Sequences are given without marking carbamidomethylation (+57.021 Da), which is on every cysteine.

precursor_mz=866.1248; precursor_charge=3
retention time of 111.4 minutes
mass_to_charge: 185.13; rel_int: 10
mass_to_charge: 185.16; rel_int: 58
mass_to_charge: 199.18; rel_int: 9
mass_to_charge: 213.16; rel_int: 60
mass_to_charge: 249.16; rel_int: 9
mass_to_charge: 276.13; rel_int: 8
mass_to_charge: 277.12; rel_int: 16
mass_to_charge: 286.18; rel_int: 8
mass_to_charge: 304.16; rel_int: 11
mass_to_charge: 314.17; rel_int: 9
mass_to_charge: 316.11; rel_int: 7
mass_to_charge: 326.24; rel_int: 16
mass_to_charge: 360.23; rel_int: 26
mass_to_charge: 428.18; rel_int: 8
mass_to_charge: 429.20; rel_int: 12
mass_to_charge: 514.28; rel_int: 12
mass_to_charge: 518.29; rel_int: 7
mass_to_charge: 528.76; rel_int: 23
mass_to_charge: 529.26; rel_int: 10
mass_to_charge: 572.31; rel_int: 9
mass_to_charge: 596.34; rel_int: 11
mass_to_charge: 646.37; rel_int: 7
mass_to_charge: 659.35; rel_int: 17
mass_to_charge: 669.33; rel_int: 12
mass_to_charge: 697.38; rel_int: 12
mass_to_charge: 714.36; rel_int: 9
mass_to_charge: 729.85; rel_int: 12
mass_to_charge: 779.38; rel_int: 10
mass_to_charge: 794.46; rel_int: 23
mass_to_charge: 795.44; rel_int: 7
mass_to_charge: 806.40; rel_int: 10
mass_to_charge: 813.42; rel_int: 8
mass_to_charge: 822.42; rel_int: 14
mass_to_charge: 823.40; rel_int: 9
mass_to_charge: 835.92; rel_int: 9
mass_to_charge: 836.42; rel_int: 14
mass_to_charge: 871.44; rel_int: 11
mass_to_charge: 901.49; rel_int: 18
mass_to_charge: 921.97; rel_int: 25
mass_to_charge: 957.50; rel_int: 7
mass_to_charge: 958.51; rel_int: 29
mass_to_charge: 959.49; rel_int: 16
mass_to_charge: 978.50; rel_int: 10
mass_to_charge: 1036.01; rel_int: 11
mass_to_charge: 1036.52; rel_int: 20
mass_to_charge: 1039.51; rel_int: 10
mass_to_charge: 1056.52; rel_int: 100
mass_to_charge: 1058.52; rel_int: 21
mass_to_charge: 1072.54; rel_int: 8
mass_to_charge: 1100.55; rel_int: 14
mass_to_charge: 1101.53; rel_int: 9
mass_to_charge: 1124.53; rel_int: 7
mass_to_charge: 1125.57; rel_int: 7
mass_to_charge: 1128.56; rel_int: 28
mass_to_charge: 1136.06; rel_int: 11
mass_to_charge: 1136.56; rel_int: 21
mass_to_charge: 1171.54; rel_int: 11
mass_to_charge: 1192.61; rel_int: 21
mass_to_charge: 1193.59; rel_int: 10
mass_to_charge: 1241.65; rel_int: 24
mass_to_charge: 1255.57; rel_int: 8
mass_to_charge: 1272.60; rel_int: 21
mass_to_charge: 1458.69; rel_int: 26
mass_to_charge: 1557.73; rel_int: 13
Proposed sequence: LVLAEDITALVSVTDPHYSPDGKR
Confidence: very strong, 99%
PTMs: none | Chemical formula: C115H186N30O38 | Calculated mass: 2595.3544 Da | Mass error: -0.7 ppm | Matched intensity: 60% | Cleavages seen: 17 of 23 | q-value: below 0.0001 | Source protein: Acylaminoacyl-peptidase (BATR1942_13940, A0ABM5M0R1) | Position in protein: 4-27 | Protein's organism: Bacillus atrophaeus | Observed mass: 2595.353 Da
Peak identities: 360.23 y3, 572.31 y5, 659.35 y6, 822.42 y7, 1056.52 y9, 528.76 y9 2+, 1171.54 y10, 1272.60 y11, 1458.69 y13, 729.85 y13 2+, 779.38 y14 2+, 835.92 y15 2+, 871.44 y16 2+, 921.97 y17 2+, 978.50 y18 2+, 1036.01 y19 2+, 1100.55 y20 2+, 1136.06 y21 2+, 1192.61 y22 2+, 213.16 b2, 326.24 b3, 1039.51 y9-NH3, 1255.57 y11-NH3, 185.16 a2, 185.13 internal LA, 286.18 internal ITA, 314.17 internal LAE, 316.11 internal AED, 429.20 internal LAED, 836.42 y15 2+ isotope, 1136.56 y21 2+ isotope

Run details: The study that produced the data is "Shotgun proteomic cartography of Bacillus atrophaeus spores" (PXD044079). The sample was sourced from Bacillus atrophaeus ATCC 9372. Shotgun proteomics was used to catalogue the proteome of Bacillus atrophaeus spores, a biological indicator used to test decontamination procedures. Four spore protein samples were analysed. Conditions of this sample: strain: ATCC 9372; material: spores; extract: SDS-PAGE single band, trypsin digest. The digest was prepared with trypsin. The instrument used was Q Exactive HF.